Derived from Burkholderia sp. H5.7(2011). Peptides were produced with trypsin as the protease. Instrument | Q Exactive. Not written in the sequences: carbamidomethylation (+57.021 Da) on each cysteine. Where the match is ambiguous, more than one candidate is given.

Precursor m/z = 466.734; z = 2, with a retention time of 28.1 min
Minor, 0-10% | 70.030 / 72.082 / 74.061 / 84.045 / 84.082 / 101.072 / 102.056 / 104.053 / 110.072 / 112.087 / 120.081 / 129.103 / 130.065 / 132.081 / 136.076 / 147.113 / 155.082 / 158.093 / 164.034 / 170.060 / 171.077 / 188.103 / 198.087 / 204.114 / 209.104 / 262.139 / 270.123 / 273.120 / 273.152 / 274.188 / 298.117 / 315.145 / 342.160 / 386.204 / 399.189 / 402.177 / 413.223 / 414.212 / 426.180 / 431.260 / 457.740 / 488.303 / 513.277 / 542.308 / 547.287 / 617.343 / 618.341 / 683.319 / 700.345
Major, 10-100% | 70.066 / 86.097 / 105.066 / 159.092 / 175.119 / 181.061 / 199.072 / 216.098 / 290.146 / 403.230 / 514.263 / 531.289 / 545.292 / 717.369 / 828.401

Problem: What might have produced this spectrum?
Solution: SQWQLDR [very high]

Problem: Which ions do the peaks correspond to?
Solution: 175.119 = y1, 290.146 = y2, 403.230 = y3, 531.289 = y4, 717.369 = y5, 216.098 = b2, 402.177 = b3, 158.093 = y1-NH3, 273.120 = y2-NH3, 386.204 = y3-NH3, 513.277 = y4-H2O, 514.263 = y4-NH3, 700.345 = y5-NH3, 828.401 = y6-NH3, 414.212 = y6-H2O++, 198.087 = b2-H2O, 199.072 = b2-NH3, 188.103 = a2, 315.145 = QW internal, 84.045 = immonium Q-NH3, 86.097 = immonium L/I, 101.072 = immonium Q, 112.087 = immonium R-NH3, 159.092 = immonium W

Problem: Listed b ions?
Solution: b2 and b3.

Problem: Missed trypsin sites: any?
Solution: None present.

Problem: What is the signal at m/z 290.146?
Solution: The ion y2 gives the peak at m/z 290.146; it corresponds to the last 2 residues (DR), charge 1+.